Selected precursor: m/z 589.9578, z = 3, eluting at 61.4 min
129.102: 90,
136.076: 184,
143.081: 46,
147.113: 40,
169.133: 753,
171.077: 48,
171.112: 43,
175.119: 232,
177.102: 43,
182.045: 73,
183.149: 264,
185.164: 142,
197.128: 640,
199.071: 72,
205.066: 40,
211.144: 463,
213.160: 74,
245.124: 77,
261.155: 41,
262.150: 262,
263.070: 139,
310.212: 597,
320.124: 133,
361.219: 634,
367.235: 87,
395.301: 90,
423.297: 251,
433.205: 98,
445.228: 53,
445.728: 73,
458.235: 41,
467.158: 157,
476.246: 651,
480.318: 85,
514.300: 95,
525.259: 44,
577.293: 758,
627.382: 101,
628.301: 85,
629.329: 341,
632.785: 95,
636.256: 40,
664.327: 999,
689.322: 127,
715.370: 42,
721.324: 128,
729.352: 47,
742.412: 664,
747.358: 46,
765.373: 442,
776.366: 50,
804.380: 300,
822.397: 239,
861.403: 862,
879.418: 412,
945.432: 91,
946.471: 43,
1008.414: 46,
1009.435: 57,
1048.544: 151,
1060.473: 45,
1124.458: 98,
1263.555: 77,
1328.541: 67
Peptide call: IPVIGFDM[+15.9949]GGTSTDVSR 98%
PTMs: oxidation on M8 | Chemical formula: C75H122N20O27S | Monoisotopic mass: 1766.8509 Da | Precursor mass error: +0.4 ppm | Share of listed intensity explained: 86% | Source protein: 5-oxoprolinase (SMACR_03136, A0A8S8ZXX1) | Position in protein: 338-354 | Species: Sordaria macrospora | Precursor neutral mass: 1766.852 Da | Stretches of unproven order: I1-P2
What each peak is: 169.133 -> int PV-CO, 171.112 -> int IG, 175.119 -> y(1), 183.149 -> a(2), 185.164 -> int VI-CO, 197.128 -> int PV, 205.066 -> int M[+15.9949]G, 211.144 -> b(2), 213.160 -> int VI, 245.124 -> y(2)-NH3, 262.150 -> y(2), 263.070 -> int DM[+15.9949], 310.212 -> b(3), 320.124 -> int GFD, 361.219 -> y(3), 367.235 -> int PVIG, 395.301 -> a(4), 423.297 -> b(4), 433.205 -> int IGFD, 458.235 -> y(4)-H2O, 467.158 -> int GFDM[+15.9949], 476.246 -> y(4), 480.318 -> b(5), 514.300 -> int PVIGF, 577.293 -> y(5), 627.382 -> b(6), 629.329 -> int PVIGFD, 664.327 -> y(6), 742.412 -> b(7), 747.358 -> y(7)-H2O, 765.373 -> y(7), 804.380 -> y(8)-H2O, 822.397 -> y(8), 861.403 -> y(9)-H2O, 879.418 -> y(9), 946.471 -> b(9), 1124.458 -> y(11)-NH3, 1328.541 -> y(13)-NH3

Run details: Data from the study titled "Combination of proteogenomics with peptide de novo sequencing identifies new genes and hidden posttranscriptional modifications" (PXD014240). Material from Sordaria macrospora was analysed. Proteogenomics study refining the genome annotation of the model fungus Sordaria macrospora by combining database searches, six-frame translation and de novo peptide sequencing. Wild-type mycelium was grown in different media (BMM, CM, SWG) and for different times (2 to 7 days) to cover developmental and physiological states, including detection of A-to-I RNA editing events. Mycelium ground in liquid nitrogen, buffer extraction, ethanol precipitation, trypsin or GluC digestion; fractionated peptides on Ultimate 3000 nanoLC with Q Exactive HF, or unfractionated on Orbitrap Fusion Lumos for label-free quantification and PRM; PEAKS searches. The peptides result from digestion with trypsin.